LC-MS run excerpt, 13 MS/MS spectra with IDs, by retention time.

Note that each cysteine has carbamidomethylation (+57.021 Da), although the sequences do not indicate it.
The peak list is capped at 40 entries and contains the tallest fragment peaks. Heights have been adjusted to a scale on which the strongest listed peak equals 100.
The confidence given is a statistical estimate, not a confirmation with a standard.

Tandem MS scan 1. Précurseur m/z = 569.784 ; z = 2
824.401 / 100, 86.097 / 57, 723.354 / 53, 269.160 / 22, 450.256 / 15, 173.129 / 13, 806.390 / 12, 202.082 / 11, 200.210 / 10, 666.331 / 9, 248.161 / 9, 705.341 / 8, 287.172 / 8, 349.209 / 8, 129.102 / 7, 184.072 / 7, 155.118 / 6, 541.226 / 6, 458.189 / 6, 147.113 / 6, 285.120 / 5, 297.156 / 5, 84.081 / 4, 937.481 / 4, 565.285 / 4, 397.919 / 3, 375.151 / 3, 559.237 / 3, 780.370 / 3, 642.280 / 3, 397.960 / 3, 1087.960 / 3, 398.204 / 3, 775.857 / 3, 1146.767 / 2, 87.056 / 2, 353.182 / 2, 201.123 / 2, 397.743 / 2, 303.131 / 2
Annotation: 824.401 (y8), 86.097 (immonium L/I), 723.354 (y7), 450.256 (y4), 173.129 (int(SI-CO)), 806.390 (y8-H2O), 202.082 (b3), 666.331 (y6), 248.161 (y2), 705.341 (y7-H2O), 349.209 (y3), 129.102 (y1-H2O), 184.072 (b3-H2O), 147.113 (y1), 297.156 (b4-H2O), 84.081 (immonium K-NH3), 937.481 (y9), 565.285 (y5), 375.151 (int(TGTD)), 398.204 (b5-H2O), 87.056 (a2), 201.123 (int(SI))
Peptide call: GGSITGTDTTTK
P(correct): 99%
Other candidates: none found
Bonds covered: 9 of 11; Source protein: Sulfatase-modifying factor enzyme-like domain-containing protein (TPHV1_80003, A0A0B7H1Y9); Precursor neutral mass: 1137.553 Da

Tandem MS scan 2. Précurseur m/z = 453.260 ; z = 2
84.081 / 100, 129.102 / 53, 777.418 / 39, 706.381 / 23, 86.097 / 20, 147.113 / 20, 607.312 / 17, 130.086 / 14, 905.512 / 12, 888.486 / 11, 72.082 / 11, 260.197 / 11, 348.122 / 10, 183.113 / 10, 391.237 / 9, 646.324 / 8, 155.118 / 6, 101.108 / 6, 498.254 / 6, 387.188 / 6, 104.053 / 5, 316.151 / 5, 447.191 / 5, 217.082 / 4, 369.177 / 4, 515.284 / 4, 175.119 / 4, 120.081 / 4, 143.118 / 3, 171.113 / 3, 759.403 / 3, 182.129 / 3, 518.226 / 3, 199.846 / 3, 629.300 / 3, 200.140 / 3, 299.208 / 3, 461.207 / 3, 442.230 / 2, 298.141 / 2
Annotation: 84.081 (immonium K-NH3), 129.102 (y1-H2O), 777.418 (y7), 706.381 (y6), 86.097 (immonium L/I), 147.113 (y1), 607.312 (y5), 130.086 (y1-NH3), 905.512 (precursor), 72.082 (immonium V), 260.197 (y2), 348.122 (int(SEM)), 183.113 (b2-NH3), 391.237 (y3), 646.324 (b6), 101.108 (a1), 498.254 (b5-NH3), 387.188 (int(AVSE)), 104.053 (immonium M), 316.151 (int(VSE)), 447.191 (int(VSEM)), 217.082 (int(SE)), 515.284 (b5), 143.118 (int(AV-CO)), 171.113 (int(AV)), 759.403 (b7), 182.129 (b2-H2O), 629.300 (b6-NH3), 200.140 (b2), 299.208 (b3), 461.207 (int(SEML)), 298.141 (int(VSE-H2O))
Peptide call: KAVSEMLK
P(correct): 99%
Other candidates: none found
Bonds covered: 6 of 7; Source protein: Oxidoreductase, short chain dehydrogenase/reductase family protein (FUT82_04375, A0A0B7GW07); Precursor neutral mass: 904.505 Da

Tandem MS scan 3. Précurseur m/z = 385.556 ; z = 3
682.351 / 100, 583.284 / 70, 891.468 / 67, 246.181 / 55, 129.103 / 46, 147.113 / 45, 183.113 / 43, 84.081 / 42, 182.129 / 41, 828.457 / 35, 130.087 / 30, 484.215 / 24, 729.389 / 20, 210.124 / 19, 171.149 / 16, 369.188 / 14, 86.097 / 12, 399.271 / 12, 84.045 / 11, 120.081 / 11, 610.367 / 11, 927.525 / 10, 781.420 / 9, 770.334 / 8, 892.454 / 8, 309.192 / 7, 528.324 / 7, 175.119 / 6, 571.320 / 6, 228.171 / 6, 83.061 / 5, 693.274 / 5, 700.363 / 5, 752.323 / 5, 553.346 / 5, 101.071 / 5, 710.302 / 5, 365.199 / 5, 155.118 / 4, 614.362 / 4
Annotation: 891.468 (b8-H2O), 246.181 (y2), 129.103 (y1-H2O), 147.113 (y1), 84.081 (immonium K-NH3), 828.457 (y7), 130.087 (y1-NH3), 484.215 (int(DRPD)), 729.389 (y6), 210.124 (b2-H2O), 369.188 (int(DRP)), 84.045 (immonium Q-NH3), 927.525 (y8), 892.454 (b8-NH3), 309.192 (b3-H2O), 228.171 (y2-H2O), 101.071 (a1), 365.199 (y6++), 614.362 (y5)
Peptide call: QVVVDRPDVK
P(correct): 99%
Other candidates: none found
Bonds covered: 6 of 9; Source protein: ATP-dependent zinc metalloprotease FtsH (ftsH, A0A0B7GPU4); Precursor neutral mass: 1153.646 Da

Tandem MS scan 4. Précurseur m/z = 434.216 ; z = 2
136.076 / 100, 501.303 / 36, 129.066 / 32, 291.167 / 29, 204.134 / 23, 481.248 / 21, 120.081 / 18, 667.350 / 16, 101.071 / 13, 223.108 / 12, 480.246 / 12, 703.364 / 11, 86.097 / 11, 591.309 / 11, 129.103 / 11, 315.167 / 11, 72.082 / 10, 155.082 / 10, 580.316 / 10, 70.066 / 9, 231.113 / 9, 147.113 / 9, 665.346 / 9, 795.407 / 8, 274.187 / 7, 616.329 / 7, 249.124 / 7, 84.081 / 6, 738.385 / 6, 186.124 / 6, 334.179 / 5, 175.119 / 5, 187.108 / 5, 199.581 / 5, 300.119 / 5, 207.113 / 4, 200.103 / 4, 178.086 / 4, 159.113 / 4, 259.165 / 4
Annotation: 136.076 (immonium Y), 501.303 (y5), 291.167 (y3), 204.134 (y2), 223.108 (a2), 703.364 (y7), 86.097 (immonium L/I), 129.103 (y1-H2O), 70.066 (immonium P), 147.113 (y1), 616.329 (y6), 84.081 (immonium K-NH3), 186.124 (y2-H2O), 187.108 (y2-NH3), 300.119 (int(SDP))
Peptide call: YSDPISGK selected as M+1
P(correct): 90%
Other candidates: none found
Bonds covered: 6 of 7; Precursor neutral mass: 866.417 Da (M+1 peak)

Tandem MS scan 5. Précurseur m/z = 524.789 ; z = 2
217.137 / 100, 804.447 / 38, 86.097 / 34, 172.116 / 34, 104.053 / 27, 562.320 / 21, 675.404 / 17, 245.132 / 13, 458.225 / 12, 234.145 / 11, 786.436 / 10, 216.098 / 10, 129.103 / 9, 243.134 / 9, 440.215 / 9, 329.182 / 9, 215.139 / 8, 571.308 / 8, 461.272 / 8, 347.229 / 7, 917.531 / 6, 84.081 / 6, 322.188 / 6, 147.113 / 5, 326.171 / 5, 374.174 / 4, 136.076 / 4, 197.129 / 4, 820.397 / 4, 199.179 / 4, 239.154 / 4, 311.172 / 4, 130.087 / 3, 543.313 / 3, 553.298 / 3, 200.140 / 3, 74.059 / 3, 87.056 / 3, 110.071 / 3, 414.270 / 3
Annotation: 217.137 (a2), 804.447 (y7), 86.097 (immonium L/I), 104.053 (immonium M), 562.320 (y5), 675.404 (y6), 245.132 (b2), 458.225 (int(EITN)), 234.145 (y2), 786.436 (y7-H2O), 216.098 (int(TN)), 129.103 (y1-H2O), 243.134 (int(IE)), 329.182 (int(ITN)), 215.139 (int(IT)), 461.272 (y4), 347.229 (y3), 917.531 (y8), 84.081 (immonium K-NH3), 147.113 (y1), 374.174 (b3), 197.129 (int(IT-H2O)), 311.172 (int(ITN-H2O)), 130.087 (y1-NH3), 74.059 (immonium T), 87.056 (immonium N)
Peptide call: MIEITNISK
P(correct): 99%
Other candidates: none found
Bonds covered: 8 of 8; Precursor neutral mass: 1047.563 Da

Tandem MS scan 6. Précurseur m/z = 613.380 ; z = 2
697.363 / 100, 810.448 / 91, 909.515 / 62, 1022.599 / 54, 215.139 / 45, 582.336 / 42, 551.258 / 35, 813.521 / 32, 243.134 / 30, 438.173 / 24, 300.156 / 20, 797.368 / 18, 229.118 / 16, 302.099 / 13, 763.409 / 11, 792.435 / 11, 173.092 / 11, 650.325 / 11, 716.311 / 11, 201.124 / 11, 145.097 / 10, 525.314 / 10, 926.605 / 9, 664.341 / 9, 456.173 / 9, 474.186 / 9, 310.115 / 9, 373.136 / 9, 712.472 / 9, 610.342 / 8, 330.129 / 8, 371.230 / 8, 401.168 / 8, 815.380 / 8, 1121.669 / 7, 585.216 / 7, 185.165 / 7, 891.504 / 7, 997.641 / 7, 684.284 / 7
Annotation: 813.521 (y8), 300.156 (b3), 229.118 (b2), 201.124 (a2), 926.605 (y9), 712.472 (y7), 997.641 (y10)
Peptide call: DLAITGIIGKPK
P(correct): 90%
Other candidates: none found
Bonds covered: 4 of 11; Precursor neutral mass: 1224.745 Da

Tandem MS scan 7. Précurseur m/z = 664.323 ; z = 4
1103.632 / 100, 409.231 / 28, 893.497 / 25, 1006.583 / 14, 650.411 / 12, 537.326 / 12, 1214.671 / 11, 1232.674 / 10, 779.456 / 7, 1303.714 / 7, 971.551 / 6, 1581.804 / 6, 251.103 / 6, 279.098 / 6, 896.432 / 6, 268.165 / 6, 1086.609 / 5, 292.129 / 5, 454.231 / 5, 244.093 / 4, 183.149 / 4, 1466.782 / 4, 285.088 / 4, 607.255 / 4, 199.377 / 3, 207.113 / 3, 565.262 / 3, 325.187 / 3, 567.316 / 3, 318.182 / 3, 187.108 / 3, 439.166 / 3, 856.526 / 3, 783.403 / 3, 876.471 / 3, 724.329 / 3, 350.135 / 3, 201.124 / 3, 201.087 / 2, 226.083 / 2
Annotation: 1103.632 (y9), 409.231 (y3), 893.497 (y7), 1006.583 (y8), 650.411 (y5), 537.326 (y4), 1214.671 (y10-H2O), 1232.674 (y10), 779.456 (y6), 1303.714 (y11), 1581.804 (y13), 251.103 (int(DY-CO)), 279.098 (int(DY)), 268.165 (b3-H2O), 1086.609 (y9-NH3), 292.129 (int(YQ)), 454.231 (int(EPLN)), 244.093 (int(NE)), 1466.782 (y12), 325.187 (int(PLN)), 567.316 (int(PLNEI)), 187.108 (b2), 439.166 (int(YQM(+15.99))), 876.471 (y7-NH3), 724.329 (b6), 350.135 (int(DYA)), 201.087 (int(AE)), 226.083 (int(NE-H2O))
Peptide call: VSVYQM(+15.99)YWDYAEPLNEIKPHR
P(correct): 99%
Other candidates: none found
Bonds covered: 13 of 20; Source protein: RNA-binding transcriptional accessory protein (FUT82_00330, A0A0B7GXM5); Precursor neutral mass: 2653.263 Da

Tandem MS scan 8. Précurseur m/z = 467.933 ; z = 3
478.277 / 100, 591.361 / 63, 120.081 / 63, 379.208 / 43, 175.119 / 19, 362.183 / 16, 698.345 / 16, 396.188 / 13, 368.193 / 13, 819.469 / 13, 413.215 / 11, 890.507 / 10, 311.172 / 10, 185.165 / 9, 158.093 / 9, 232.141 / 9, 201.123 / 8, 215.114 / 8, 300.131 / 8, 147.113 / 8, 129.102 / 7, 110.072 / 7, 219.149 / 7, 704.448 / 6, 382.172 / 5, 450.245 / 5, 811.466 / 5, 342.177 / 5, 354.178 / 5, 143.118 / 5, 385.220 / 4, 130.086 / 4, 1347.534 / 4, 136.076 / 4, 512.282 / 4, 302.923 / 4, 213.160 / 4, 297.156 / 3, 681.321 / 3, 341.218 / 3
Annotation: 478.277 (y4), 591.361 (y5), 120.081 (immonium F), 379.208 (y3), 175.119 (y1), 362.183 (y3-NH3), 698.345 (b8), 396.188 (b5-NH3), 819.469 (y7), 413.215 (b5), 890.507 (y8), 185.165 (int(IV-CO)), 158.093 (y1-NH3), 232.141 (y2), 215.114 (y2-NH3), 300.131 (int(GGNA)), 704.448 (y6), 342.177 (b4), 143.118 (a2), 385.220 (a5), 512.282 (b6), 213.160 (int(IV)), 681.321 (b8-NH3)
Peptide call: LGGNAVADIIVFGR
P(correct): 99%
Other candidates: none found
Bonds covered: 10 of 13; Precursor neutral mass: 1400.777 Da

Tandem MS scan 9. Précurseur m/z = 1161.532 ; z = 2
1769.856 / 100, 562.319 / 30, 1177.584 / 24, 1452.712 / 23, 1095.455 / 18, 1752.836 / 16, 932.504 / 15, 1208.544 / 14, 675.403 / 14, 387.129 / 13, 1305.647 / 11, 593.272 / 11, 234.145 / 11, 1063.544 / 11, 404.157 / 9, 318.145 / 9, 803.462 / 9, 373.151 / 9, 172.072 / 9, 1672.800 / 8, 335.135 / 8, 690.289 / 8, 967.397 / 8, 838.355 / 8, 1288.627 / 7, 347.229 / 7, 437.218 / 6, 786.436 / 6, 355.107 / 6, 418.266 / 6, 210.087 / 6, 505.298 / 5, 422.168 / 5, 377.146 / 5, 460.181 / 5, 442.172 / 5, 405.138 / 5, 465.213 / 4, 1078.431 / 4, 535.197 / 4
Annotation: 1769.856 (y16), 562.319 (y6), 1177.584 (y11), 1452.712 (y13), 1752.836 (y16-NH3), 932.504 (y9), 675.403 (y7), 1305.647 (y12), 593.272 (int(PGYFQ)), 234.145 (y2), 1063.544 (y10), 404.157 (b4-H2O), 318.145 (int(PGY)), 803.462 (y8), 373.151 (int(SMPG)), 172.072 (b2), 1672.800 (y15), 335.135 (b3), 1288.627 (y12-NH3), 347.229 (y3), 786.436 (y8-NH3), 418.266 (y4), 505.298 (y5), 422.168 (b4), 405.138 (b4-NH3), 465.213 (int(PGYF)), 535.197 (b5-H2O)
Peptide call: GNYSMPGYFQNMEQIGSALSK
P(correct): 99%
Other candidates: none found
Bonds covered: 17 of 20; Precursor neutral mass: 2321.049 Da

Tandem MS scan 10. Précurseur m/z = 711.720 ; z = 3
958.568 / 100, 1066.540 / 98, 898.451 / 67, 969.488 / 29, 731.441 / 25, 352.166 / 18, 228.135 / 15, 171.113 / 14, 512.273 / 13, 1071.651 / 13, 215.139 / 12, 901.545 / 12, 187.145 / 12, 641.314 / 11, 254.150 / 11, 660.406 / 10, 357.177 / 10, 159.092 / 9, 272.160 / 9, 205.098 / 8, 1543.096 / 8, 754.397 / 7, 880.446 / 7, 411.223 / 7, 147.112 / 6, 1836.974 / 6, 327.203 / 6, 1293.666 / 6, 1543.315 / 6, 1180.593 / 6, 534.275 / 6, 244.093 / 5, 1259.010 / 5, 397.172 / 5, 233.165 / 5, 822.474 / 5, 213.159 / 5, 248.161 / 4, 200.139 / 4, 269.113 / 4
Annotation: 1066.540 (y10), 898.451 (y8), 969.488 (y9), 228.135 (int(NL)), 171.113 (b2), 512.273 (y4), 215.139 (int(LT)), 187.145 (int(LT-CO)), 641.314 (y5), 254.150 (b3-H2O), 357.177 (int(LEN)), 272.160 (b3), 754.397 (y6), 880.446 (y8-H2O), 411.223 (y3), 147.112 (y1), 327.203 (int(NLV)), 1293.666 (y12), 1180.593 (y11), 244.093 (int(EN)), 822.474 (b8-H2O), 213.159 (int(LV)), 248.161 (y2), 200.139 (int(NL-CO))
Peptide call: GLTLENLVLNPAGSLETYTK
P(correct): 99%
Other candidates: none found
Bonds covered: 13 of 19; Source protein: Uncharacterized protein (FUT82_00250, A0A0B7H3D7); Precursor neutral mass: 2132.138 Da

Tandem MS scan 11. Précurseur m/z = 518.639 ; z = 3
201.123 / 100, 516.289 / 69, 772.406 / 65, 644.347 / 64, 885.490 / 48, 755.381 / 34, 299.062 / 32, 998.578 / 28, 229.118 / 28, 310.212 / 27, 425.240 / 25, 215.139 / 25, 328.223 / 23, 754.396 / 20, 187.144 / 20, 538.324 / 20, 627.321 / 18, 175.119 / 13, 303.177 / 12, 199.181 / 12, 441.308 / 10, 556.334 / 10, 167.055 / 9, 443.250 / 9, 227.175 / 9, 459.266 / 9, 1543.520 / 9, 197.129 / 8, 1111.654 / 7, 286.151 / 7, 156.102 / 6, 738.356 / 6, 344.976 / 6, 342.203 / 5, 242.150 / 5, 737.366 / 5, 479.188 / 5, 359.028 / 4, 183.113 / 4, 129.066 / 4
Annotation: 201.123 (a2), 516.289 (y5), 772.406 (y7), 644.347 (y6), 885.490 (y8), 755.381 (y7-NH3), 998.578 (y9), 229.118 (b2), 310.212 (int(IIT-H2O)), 425.240 (b4-H2O), 215.139 (int(IT)), 328.223 (int(IIT)), 187.144 (int(IT-CO)), 538.324 (b5-H2O), 627.321 (y6-NH3), 175.119 (y1), 303.177 (y2), 199.181 (int(II-CO)), 441.308 (int(IITL)), 556.334 (b5), 443.250 (b4), 227.175 (int(II)), 459.266 (y4), 197.129 (int(IT-H2O)), 1111.654 (y10), 286.151 (y2-NH3), 342.203 (b3), 242.150 (int(IQ))
Peptide call: DIITLLIQQGGVQR
P(correct): 99%
Other candidates: none found
Bonds covered: 11 of 13; Source protein: RNA-binding protein (FUT82_05415, A0A0B7GU21); Precursor neutral mass: 1552.895 Da

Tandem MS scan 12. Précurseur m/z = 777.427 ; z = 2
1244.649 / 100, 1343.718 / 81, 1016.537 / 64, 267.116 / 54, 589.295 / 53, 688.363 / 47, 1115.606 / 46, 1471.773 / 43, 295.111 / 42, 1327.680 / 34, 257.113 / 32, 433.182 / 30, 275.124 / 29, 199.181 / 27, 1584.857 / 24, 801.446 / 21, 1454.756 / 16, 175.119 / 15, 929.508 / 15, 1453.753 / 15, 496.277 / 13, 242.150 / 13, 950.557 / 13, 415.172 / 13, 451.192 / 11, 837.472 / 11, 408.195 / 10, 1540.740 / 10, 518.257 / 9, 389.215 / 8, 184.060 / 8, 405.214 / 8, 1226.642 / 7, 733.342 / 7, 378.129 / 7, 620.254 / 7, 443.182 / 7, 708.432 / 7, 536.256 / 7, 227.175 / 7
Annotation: 1327.680 (y11), 199.181 (a2), 496.277 (y4), 950.557 (y8), 837.472 (y7), 708.432 (y6), 227.175 (b2)
Peptide call: LIDDFLELVSVYK
P(correct): 90%
Other candidates: none found
Bonds covered: 5 of 12; Source protein: V-type ATPase subunit (FUT82_06445, A0A0B7GVV1); Precursor neutral mass: 1552.839 Da

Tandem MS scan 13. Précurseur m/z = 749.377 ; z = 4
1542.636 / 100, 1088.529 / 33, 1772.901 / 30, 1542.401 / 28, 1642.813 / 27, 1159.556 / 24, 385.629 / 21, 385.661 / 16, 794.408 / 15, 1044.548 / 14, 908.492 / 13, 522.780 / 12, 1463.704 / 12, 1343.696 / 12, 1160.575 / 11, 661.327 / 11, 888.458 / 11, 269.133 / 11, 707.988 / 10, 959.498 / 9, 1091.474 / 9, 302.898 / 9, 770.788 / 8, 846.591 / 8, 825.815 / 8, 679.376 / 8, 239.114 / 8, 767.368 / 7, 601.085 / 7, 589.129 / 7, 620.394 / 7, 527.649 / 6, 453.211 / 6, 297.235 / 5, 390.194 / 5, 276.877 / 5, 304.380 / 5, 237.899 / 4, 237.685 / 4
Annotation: 1772.901 (y15), 1642.813 (y14-NH3), 794.408 (y6), 1044.548 (y8), 522.780 (y8++), 1463.704 (b13), 1343.696 (y11), 1091.474 (b10-H2O), 679.376 (y5), 239.114 (b2), 453.211 (b4)
Peptide call: THVDPESNQTIIQGMGELHLDVYIER
P(correct): 90%
Other candidates: none found
Bonds covered: 8 of 25; Source protein: Elongation factor G (fusA, A0A0B7GY56); Precursor neutral mass: 2993.479 Da

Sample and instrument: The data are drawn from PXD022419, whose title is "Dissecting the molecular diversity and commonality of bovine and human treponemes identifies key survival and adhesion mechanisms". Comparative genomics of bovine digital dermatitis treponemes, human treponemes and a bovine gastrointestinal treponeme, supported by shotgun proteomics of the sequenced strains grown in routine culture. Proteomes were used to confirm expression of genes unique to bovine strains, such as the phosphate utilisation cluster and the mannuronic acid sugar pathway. Sample details: organism: Treponema phagedenis; material: cell pellet. Digestion of the proteins employed trypsin. These spectra were measured on Q Exactive.